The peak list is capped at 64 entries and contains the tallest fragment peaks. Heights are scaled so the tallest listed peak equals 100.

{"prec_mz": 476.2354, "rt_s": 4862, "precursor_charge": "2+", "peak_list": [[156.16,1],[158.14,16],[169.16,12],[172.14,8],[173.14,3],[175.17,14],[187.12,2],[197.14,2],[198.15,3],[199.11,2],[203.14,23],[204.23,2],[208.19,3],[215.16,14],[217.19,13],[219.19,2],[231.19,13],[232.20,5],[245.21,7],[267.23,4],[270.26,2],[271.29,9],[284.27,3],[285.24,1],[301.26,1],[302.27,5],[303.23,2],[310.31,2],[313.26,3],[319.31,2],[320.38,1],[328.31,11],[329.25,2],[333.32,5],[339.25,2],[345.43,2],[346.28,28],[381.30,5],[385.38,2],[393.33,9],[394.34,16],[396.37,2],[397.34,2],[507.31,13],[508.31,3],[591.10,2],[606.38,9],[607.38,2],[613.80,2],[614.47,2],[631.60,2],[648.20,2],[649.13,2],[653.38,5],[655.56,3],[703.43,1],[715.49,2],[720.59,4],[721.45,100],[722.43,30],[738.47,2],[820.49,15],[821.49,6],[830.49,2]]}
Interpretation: MVDVSSWK
Confidence in the match: very likely, 95%
Chemical formula: C42H66N10O13S
Calculated mass: 950.4532 Da
Precursor mass error: +3.2 ppm
Explained intensity: 55%
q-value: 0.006
Neutral mass: 950.456 Da
Residues whose order the peaks leave open: W7-K8
Peaks accounted for: a2 at 203.14, b2 at 231.19, b3-H2O at 328.31, y2 at 333.32, b3 at 346.28, y4 at 507.31, y4 iso1 at 508.31, y5 at 606.38, y5 iso1 at 607.38, y6 at 721.45, y6 iso1 at 722.43, y7 at 820.49, y7 iso1 at 821.49

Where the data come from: Sample details: organism: Bdellovibrio bacteriovorus; material: cells; extract: sucrose gradient top fraction (soluble cytosolic proteins); method: LTQ Orbitrap Velos, CID, 120 min stepped gradient. For digestion, trypsin was used. The fragments were produced by CID. Expect fragment mass errors of up to 0.5 m/z.